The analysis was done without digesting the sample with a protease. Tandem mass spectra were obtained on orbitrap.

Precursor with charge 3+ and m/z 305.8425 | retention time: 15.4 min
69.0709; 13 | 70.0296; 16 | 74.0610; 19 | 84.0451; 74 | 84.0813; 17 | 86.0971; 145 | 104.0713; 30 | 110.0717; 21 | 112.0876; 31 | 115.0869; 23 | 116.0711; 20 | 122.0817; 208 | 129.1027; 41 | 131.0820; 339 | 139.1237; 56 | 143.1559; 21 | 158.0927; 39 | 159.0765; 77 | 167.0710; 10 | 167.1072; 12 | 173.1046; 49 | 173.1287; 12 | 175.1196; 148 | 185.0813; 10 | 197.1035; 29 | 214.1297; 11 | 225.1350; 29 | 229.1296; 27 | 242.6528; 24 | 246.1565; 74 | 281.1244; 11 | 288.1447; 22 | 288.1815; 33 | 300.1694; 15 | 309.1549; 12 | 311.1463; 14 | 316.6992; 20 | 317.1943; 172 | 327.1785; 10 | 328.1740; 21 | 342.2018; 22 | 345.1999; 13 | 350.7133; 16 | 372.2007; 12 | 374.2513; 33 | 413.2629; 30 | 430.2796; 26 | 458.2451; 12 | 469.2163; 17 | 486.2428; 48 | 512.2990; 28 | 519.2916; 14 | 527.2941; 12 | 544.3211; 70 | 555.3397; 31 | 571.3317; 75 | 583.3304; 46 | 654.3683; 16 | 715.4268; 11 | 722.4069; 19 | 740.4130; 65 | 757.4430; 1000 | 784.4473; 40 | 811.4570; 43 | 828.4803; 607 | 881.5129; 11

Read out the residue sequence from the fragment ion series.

The precursor is at m/z 305.8425, its charge is 3+, and its neutral mass is 914.506 Da.

y-ion series, C-terminus onward, starting at 19.018 (water plus a proton):
y1 175.1196: +156.1018 = R
y2 246.1565: +71.0369 = A
y3 317.1943: +71.0378 = A
y4 430.2796: +113.0853 = L/I
y5 544.3211: +114.0415 = N
y7 757.4430: +213.1219 = possibly G + R, or N + V
y8 828.4803: +71.0373 = A
Between the last y ion and the whole peptide (MH+): 87.03 = S

b ladder, read from the N-terminal end, beginning with a proton (1.007):
b2 159.0765: +158.0692 = possibly A + S, or G + T
b4 372.2007: +213.1242 = possibly G + R, or N + V
b5 486.2428: +114.0421 = N

These singly charged ions give only part of the sequence: SA<213.1242>NLAAR. Any L could be I.

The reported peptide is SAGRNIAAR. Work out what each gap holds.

213.1242: GR, 213.123 by calculation
Total: 914.505 Da calculated, 914.506 Da from the precursor.

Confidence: 99%
Fragment ions:
  86.0971 imm(L/I)
  112.0876 imm(R-NH3)
  131.0820 a2
  158.0927 y1-NH3
  159.0765 b2
  175.1196 y1
  214.1297 internal GR
  229.1296 y2-NH3
  246.1565 y2
  300.1694 b6²⁺
  317.1943 y3
  328.1740 internal GRN
  342.2018 y6-NH3²⁺
  350.7133 y6²⁺
  372.2007 b4
  430.2796 y4
  458.2451 a5
  469.2163 b5-NH3
  486.2428 b5
  527.2941 y5-NH3
  544.3211 y5
  740.4130 y7-NH3
  757.4430 y7
  811.4570 y8-NH3
  828.4803 y8